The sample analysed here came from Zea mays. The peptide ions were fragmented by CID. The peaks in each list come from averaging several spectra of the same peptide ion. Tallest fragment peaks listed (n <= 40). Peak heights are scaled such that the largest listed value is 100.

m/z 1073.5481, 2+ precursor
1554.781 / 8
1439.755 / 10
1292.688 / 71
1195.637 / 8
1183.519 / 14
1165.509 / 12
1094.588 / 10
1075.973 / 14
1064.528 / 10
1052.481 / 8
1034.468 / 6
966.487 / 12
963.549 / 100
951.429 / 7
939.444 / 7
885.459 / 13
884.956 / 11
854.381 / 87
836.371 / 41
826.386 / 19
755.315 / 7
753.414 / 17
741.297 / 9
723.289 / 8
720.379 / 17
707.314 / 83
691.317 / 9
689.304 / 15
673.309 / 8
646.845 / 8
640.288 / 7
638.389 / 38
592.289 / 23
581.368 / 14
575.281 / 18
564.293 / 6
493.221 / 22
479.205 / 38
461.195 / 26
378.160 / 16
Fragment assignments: 378.160 [b3], 461.195 [b4-18], 479.205 [b4], 493.221 [YTLD internal], 564.293 [a5], 581.368 [y5], 592.289 [b5], 638.389 [y6], 646.845 [y12^2], 689.304 [b6-18], 707.314 [b6], 720.379 [y13^2], 753.414 [y7], 826.386 [a7], 836.371 [b7-18], 854.381 [b7], 884.956 [y16^2], 885.459 [y16^2 M+1], 951.429 [b8], 963.549 [y9], 966.487 [y17^2], 1034.468 [b9-18], 1052.481 [b9], 1064.528 [prec-18^2], 1094.588 [y10], 1165.509 [b10-18], 1183.519 [b10], 1195.637 [y11], 1292.688 [y12], 1439.755 [y13], 1554.781 [y14]
Peptide call: DVYTLDFPTMPIDGPPVIR - almost certain, 99%
Modified residues: none
Molecular formula: C99H152N22O29S
Matched intensity: 90%
Bond coverage: 12 of 18
Residues the ladder does not order: D1-V2, P11-I12, P15-R19